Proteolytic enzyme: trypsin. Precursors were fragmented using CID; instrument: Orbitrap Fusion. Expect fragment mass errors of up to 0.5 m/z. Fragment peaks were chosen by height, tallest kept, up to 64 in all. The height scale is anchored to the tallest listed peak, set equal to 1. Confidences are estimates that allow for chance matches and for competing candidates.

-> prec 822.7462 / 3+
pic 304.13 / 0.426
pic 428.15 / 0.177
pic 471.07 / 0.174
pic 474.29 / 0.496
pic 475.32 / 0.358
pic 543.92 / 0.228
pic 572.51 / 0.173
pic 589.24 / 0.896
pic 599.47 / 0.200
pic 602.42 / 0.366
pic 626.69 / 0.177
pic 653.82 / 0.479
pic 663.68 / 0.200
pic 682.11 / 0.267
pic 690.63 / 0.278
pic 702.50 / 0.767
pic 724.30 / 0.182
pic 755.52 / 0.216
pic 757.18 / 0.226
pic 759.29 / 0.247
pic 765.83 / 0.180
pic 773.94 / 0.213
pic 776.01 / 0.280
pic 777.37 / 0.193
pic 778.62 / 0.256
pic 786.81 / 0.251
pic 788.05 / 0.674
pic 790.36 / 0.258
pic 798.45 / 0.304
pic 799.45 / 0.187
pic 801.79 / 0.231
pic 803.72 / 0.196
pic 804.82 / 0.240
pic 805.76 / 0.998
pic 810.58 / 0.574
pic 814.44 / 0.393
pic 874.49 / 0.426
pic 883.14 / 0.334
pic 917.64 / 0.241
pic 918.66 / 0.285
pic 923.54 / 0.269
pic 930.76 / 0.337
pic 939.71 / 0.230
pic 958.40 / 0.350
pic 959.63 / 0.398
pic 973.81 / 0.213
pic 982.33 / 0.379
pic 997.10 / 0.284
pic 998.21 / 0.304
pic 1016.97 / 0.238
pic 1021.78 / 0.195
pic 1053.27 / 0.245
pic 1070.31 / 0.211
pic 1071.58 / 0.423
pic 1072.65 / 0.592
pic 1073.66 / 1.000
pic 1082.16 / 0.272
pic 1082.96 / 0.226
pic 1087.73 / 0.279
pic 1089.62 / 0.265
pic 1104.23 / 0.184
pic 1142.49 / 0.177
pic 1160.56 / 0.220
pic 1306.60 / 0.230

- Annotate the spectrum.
  589.24 [y5], 702.50 [y6 or y19+++], 810.58 [y14++], 474.29 [y4], 653.82 [y11++], 874.49 [y15++], 304.13 [y2], 982.33 [y17++], 958.40 [y8], 883.14 [b16++], 997.10 [b18++], 1082.16 [b20++], 1089.62 [b10], 1053.27 [y19++], 939.71 [b17++], 1306.60 [y11], 543.92 [y9++], 1160.56 [b11], 1142.49 [b11-H2O]

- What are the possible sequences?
  1) EMTAAQSKELAGYQQQLDGIER 0.99

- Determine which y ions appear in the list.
  y2, y4, y5, y8, y9, y11, y14, y15, y17 and y19.